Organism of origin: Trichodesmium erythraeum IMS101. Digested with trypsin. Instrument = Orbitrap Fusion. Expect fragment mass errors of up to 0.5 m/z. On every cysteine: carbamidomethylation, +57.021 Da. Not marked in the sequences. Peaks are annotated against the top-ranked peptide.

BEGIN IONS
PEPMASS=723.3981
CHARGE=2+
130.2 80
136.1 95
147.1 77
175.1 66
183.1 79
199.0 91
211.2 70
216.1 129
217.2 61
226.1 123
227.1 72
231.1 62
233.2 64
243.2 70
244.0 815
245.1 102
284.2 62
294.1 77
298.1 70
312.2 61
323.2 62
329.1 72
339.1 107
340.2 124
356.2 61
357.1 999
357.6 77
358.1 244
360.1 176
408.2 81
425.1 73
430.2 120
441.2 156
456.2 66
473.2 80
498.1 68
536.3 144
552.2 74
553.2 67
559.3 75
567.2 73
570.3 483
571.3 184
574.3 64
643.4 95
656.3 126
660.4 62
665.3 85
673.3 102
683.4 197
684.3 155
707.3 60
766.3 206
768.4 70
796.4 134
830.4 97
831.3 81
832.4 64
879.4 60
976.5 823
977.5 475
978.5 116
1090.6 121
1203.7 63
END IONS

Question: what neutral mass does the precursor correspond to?
The m/z less the proton mass (1.00728), all multiplied by 2, is 1444.782 Da.

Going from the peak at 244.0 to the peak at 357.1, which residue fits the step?
Taking the difference yields 113.1, in agreement with leucine or isoleucine (L/I), residue mass 113.1.

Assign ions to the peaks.
| m/z | ion |
|---|---|
| 147.1 | y1 |
| 294.1 | y2 |
| 536.3 | y4 |
| 665.3 | y5 |
| 766.3 | y6 |
| 879.4 | y7 |
| 976.5 | y8 |
| 244.0 | b2 |
| 357.1 | b3 |
| 567.2 | b5 |
| 226.1 | b2-18 |
| 339.1 | b3-18 |
| 340.2 | b3-17 |
| 216.1 | a2 |
| 329.1 | a3 |
| 977.5 | y8 isotope |

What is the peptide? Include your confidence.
{"NELIPLTEEIFK": "high"}

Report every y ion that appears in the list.
y1, y2, y4, y5, y6, y7 and y8.

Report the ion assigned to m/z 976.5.
m/z 976.5: y8, the last 8 residues (PLTEEIFK), charge 1+.